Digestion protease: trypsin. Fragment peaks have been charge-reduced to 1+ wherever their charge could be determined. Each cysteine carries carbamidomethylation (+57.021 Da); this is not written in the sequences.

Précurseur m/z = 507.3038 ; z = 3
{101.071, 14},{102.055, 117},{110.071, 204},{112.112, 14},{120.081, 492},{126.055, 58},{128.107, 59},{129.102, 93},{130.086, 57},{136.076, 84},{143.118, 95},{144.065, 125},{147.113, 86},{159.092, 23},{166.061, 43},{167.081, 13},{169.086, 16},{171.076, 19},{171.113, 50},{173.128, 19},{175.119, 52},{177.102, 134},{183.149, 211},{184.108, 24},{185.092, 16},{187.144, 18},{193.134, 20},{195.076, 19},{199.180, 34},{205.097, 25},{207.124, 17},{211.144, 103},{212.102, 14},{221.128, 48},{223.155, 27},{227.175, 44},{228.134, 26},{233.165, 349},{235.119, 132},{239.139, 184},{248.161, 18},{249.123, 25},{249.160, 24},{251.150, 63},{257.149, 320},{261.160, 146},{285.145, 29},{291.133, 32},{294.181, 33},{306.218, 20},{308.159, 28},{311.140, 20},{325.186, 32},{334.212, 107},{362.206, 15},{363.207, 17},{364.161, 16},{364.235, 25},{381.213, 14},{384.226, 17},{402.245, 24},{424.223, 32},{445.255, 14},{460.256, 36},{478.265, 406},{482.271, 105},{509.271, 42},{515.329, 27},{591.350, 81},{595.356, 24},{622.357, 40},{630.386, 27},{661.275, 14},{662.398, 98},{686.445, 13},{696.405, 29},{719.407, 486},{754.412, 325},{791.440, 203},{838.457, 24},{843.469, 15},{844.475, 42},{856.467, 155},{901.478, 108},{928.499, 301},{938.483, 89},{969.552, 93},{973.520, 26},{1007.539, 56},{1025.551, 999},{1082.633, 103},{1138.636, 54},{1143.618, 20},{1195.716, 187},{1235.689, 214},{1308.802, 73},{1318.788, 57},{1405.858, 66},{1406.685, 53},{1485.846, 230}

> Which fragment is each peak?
{"110.07": "imm H", "120.08": "imm F", "129.10": "y1-H2O", "130.09": "y1-NH3", "147.11": "y1", "184.11": "a2", "195.08": "b2-NH3", "212.10": "b2", "228.13": "LGG internal", "248.16": "y2", "308.16": "b3-NH3", "325.19": "b3", "364.24": "LLH internal", "509.27": "y5", "622.36": "y6", "719.41": "y7", "838.46": "y8-H2O", "856.47": "y8", "969.55": "y9", "1082.63": "y10", "1195.72": "y11", "1308.80": "y12", "1405.86": "y13"}

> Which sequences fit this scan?
NPILLLHPLGGFTK (confidence 99%)